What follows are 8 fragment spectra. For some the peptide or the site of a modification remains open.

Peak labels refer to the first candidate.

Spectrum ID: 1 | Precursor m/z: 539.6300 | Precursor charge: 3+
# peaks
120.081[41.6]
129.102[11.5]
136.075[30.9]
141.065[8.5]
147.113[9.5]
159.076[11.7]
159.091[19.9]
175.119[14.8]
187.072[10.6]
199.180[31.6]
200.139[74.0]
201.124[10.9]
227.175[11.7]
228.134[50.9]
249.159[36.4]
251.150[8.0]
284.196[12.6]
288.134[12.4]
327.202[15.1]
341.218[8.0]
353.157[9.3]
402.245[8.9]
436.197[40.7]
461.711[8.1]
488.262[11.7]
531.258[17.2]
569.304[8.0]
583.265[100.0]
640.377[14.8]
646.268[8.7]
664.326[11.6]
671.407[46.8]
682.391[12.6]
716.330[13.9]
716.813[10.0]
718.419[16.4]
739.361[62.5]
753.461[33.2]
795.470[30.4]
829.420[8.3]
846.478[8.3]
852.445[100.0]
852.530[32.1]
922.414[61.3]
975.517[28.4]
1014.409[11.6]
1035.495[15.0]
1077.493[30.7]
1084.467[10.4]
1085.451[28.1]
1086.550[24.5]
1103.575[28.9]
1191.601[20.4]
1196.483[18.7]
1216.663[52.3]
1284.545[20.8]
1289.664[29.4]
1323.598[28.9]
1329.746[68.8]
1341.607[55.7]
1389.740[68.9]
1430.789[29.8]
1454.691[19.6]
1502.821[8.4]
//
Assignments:
ion	m/z
y1	175.119
y6	718.419
y7	846.478
y8	975.517
y8(2+)	488.262
y9	1103.575
y10	1216.663
y11	1329.746
y12	1430.789
b2	288.134
y9-17	1086.550
imm(W)	159.091
Putative peptide: WTLLQEQGTK[Carbamidomethyl]TVR (prob. 70%); else anything else (prob. 30%)

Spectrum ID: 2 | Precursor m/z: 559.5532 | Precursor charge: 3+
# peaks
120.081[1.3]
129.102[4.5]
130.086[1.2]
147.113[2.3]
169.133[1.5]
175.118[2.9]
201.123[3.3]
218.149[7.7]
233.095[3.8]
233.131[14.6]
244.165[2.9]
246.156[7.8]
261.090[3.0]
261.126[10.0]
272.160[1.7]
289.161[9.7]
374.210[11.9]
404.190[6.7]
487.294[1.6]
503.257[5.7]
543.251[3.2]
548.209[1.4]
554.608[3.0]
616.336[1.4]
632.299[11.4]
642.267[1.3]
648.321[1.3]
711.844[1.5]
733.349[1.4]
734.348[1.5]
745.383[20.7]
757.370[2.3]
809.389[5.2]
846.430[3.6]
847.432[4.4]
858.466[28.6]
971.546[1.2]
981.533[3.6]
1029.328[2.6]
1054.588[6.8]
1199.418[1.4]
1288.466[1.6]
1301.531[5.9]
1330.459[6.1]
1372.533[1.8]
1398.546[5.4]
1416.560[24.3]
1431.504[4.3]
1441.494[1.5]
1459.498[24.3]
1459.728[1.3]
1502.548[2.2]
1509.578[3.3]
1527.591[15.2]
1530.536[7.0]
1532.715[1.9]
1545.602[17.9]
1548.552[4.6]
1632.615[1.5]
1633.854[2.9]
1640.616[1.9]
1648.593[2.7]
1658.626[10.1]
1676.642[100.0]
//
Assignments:
ion	m/z
y1	147.113
y2	218.149
y6	648.321
y12(2+)	632.299
y13	1416.560
y14	1545.602
b2	261.090
b9	1029.328
b12	1330.459
b13	1459.498
b14	1530.536
y1-18	129.102
y1-17	130.086
y2-17	201.123
y13-18	1398.546
y14-18	1527.591
b13-18	1441.494
a2	233.095
a13	1431.504
a14	1502.548
prec	1676.642
Putative peptide: MEDGVGC[Carbamidomethyl]LETAEEAK, carrying a calcium ion in place of two protons (+37.947 Da) at an undetermined site (prob. 90%)

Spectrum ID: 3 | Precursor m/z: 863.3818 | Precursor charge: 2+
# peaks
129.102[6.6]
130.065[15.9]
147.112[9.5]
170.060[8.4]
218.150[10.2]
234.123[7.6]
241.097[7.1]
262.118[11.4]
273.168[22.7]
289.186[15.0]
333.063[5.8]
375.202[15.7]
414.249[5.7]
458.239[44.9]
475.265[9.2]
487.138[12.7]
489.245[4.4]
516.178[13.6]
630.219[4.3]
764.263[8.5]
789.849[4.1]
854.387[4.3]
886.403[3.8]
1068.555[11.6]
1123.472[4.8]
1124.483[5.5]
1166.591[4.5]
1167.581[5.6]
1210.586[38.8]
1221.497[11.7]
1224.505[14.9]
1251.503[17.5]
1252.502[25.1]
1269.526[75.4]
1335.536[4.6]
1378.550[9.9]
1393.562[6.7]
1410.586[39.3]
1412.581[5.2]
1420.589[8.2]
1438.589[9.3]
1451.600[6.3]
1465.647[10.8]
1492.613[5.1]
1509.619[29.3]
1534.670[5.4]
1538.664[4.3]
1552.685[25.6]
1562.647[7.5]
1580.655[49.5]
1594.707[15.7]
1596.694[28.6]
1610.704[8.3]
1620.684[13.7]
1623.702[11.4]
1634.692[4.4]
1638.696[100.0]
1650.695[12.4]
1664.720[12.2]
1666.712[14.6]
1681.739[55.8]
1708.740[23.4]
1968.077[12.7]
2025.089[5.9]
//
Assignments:
ion	m/z
y1	147.112
y2	218.150
y3	289.186
y4	475.265
y10	1123.472
b2	262.118
b3	375.202
b4	489.245
b11	1251.503
y1-18	129.102
y4-17	458.239
a2	234.123
y10 isotope	1124.483
b11 isotope	1252.502
Putative peptide: NFINNPLAQADWAAK with an iron(III) ion in place of three protons (+52.911 Da) (unlocalised) (prob. 90%)

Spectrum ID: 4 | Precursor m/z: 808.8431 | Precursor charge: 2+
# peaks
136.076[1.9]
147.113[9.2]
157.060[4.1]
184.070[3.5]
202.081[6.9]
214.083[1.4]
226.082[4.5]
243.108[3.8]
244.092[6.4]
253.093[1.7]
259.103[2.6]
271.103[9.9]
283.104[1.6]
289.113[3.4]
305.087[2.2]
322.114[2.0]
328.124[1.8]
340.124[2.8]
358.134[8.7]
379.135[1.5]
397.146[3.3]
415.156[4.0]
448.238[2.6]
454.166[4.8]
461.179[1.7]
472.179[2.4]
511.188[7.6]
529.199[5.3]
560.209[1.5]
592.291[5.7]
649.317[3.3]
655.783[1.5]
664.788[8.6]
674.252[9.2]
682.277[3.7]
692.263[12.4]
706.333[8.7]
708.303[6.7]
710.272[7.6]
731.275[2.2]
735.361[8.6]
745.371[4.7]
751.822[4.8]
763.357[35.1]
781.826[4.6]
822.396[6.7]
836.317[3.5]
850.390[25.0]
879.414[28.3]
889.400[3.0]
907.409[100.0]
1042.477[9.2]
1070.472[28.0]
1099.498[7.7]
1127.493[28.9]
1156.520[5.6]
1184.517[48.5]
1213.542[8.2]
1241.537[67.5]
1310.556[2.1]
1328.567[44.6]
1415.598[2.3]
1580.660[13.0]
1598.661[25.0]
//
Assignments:
ion	m/z
y1	147.113
y4	448.238
y6	592.291
y7	649.317
y8	706.333
y9	763.357
y10	850.390
y11	907.409
y12	1070.472
y13	1127.493
y14	1184.517
y15	1241.537
y16	1328.567
y16(2+)	664.788
y17	1415.598
y17(2+)	708.303
y18(2+)	751.822
b3	202.081
b4	289.113
b9	710.272
y11-18	889.400
y16-18	1310.556
y16-18(2+)	655.783
b3-18	184.070
b4-18	271.103
b5-18	358.134
b6-18	415.156
b7-18	472.179
b8-18	529.199
b9-18	692.263
b11-18	836.317
a9	682.277
SGGG internal	259.103
imm(Y)	136.076
Putative peptide: GGSSSGGGYGSGGGGSSS[Formyl]VK (prob. 45%); else GGSSSGGGYGSGGGGSS[Formyl]SVK (prob. 45%); else anything else (prob. 10%)
The fragments leave the site open.

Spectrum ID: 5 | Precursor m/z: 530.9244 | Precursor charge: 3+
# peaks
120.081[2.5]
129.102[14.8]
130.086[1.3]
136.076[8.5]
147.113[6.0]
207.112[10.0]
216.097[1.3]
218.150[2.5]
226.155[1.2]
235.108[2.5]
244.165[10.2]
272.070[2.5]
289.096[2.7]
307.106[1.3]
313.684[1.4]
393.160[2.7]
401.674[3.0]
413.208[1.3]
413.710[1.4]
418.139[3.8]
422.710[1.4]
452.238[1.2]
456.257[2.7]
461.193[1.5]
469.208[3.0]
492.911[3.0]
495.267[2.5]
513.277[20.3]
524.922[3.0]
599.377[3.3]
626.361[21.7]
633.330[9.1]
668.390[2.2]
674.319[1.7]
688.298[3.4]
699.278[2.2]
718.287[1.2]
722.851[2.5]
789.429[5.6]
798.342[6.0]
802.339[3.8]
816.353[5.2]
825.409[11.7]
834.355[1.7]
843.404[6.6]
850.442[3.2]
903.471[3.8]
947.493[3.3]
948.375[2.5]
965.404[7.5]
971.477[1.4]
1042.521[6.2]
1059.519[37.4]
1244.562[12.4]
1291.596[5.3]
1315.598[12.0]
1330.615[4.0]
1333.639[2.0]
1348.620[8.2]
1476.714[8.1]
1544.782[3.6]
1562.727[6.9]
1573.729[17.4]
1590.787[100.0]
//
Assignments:
ion	m/z
y1	147.113
y2	218.150
y4	456.257
y5	513.277
y6	626.361
y6(2+)	313.684
y7	789.429
y8	903.471
y8(2+)	452.238
b6	688.298
b7	802.339
b7(2+)	401.674
b8	965.404
y1-18	129.102
y1-17	130.086
y5-18	495.267
b7-17(2+)	393.160
b8-17	948.375
prec-18(3+)	524.922
imm(Y)	136.076
Putative peptide: M[Oxidation]KET[Dehydrated]AENYLGHTAK (prob. 30%); else M[Oxidation]KE[Dehydrated]TAENYLGHTAK (prob. 30%); else M[Oxidation]KETAE[Dehydrated]NYLGHTAK (prob. 30%)
The fragments leave the site open.

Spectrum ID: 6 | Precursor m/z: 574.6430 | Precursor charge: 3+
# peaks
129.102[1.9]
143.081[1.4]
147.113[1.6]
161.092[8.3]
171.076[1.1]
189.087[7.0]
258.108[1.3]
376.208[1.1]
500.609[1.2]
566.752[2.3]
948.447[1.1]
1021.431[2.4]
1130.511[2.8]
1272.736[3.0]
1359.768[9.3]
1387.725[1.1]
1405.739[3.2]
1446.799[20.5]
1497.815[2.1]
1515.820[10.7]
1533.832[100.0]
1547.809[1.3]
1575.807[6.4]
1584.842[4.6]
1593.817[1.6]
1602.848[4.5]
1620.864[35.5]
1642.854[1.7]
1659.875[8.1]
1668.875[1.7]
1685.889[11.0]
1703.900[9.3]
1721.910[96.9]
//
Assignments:
ion	m/z
y1	147.113
y11	1272.736
y12	1359.768
y13	1446.799
y14	1533.832
y15	1620.864
b2	189.087
b15	1575.807
y1-18	129.102
y14-18	1515.820
y15-18	1602.848
b2-18	171.076
b3-18	258.108
a2	161.092
a15	1547.809
prec	1721.910
Putative peptide: TSSSSSSSRQTRPILK (prob. 90%)

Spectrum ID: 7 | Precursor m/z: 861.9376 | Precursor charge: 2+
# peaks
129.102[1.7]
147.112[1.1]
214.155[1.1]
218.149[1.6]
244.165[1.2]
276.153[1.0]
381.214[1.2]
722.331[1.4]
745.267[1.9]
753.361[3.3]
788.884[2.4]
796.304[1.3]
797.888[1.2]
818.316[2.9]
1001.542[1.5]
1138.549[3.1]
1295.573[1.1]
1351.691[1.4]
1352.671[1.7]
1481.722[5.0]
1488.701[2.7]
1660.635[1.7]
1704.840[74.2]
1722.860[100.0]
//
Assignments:
ion	m/z
y1	147.112
y2	218.149
y3	381.214
y8	1001.542
y9	1138.549
y11	1352.671
y12	1481.722
b6	722.331
b12(2+)	753.361
b13(2+)	788.884
y1-18	129.102
b12-17	1488.701
a2	214.155
prec	1722.860
Putative peptide: QLETIDQLHLEYAK plus a sodium ion in place of a proton (+21.982 Da), site not determined (prob. 40%); else anything else (prob. 60%)

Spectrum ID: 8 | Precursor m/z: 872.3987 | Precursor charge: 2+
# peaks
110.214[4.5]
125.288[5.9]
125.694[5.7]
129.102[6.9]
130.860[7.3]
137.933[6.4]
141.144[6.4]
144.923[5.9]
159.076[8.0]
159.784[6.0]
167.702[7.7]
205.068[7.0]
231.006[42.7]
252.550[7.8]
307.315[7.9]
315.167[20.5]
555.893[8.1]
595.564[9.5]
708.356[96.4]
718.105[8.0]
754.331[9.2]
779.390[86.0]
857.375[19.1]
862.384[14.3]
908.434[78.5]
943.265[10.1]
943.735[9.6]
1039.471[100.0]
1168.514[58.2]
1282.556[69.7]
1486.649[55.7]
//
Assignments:
ion	m/z
y6	708.356
y7	779.390
y8	908.434
y9	1039.471
y10	1168.514
y11	1282.556
y13	1486.649
b2	159.076
b4	315.167
y1-18	129.102
Putative peptide: SAVGFNEMEAPT[Formyl]TAYK (prob. 45%); else SAVGFNEMEAPTT[Formyl]AYK (prob. 45%); else anything else (prob. 10%)
The fragments leave the site open.

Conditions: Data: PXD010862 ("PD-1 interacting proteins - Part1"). organism=Mus musculus. Digestion: trypsin. Source instrument: Orbitrap Fusion Lumos. Note that fragments of known charge are reported as if singly charged.